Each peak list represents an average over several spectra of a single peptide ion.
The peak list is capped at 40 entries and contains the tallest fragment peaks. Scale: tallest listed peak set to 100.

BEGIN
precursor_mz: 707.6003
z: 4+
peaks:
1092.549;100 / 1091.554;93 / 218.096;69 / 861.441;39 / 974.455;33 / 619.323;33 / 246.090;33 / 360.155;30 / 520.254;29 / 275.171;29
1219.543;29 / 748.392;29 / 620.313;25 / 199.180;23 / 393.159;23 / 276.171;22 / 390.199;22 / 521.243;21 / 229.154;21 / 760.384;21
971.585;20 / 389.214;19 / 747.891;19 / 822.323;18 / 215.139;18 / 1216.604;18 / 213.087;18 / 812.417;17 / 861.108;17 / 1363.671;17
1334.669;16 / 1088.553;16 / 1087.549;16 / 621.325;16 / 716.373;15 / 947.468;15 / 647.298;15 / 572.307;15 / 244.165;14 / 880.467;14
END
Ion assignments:
ion	m/z
y3 +GAK	275.171
y4 +N(deam)	390.199
y5 +M	521.243
y6 +V	620.313
y8 +FI	880.467
y10 +PD	1092.549
y14++	748.392
y22+++	812.417
y23+++ +F	861.441
b2 +NM	246.090
b3 +F	393.159
b10	1219.543
b17++	974.455
y7-NH3	716.373
a2	218.096
internal-PD	213.087
internal-FK	276.171
internal-PDF	360.155
internal-LAGF	389.214
internal-PDFIV	572.307
y6 M+1	621.325
Sequence: NMFIRPSDEELAGFKPDFIVMN(deam)GAK
Probability: 0.90
Bonds covered: 10 of 24
Source protein: Phosphoenolpyruvate carboxykinase (ATP) (pckA, P22259)
Taxon: Escherichia coli

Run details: Sample species: Escherichia coli. Precursor fragmentation: HCD.